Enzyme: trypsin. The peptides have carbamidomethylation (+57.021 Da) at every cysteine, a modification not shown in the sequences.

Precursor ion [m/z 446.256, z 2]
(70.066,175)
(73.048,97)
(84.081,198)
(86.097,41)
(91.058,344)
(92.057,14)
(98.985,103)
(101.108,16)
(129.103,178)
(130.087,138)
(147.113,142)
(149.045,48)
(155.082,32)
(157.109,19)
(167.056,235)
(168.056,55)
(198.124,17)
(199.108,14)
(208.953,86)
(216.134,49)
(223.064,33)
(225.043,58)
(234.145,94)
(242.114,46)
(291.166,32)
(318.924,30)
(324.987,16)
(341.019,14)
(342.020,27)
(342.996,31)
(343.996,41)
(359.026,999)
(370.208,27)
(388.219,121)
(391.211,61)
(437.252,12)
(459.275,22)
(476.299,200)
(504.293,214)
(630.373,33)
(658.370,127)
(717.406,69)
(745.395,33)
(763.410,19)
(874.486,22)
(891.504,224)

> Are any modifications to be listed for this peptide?
No, none to report.

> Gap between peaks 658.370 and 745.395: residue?
The spacing of 87.025 matches serine (S), whose residue mass is 87.032.

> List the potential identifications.
RFSIPGSK 0.99

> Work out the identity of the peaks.
70.07 imm(P) | 84.08 imm(K-NH3) | 86.10 imm(L/I) | 101.11 imm(K) | 129.10 y1-H2O | 130.09 y1-NH3 | 147.11 y1 | 216.13 y2-H2O | 234.15 y2 | 242.11 internal PGS | 291.17 y3 | 370.21 y4-H2O | 388.22 y4 | 391.21 b3 | 437.25 precursor-H2O^2 | 476.30 a4 | 504.29 b4 | 630.37 a6 | 658.37 b6 | 717.41 a7 | 745.40 b7 | 891.50 precursor

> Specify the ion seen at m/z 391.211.
Peak m/z 391.211 -> b3: the first 3 residues (RFS), charge 1+.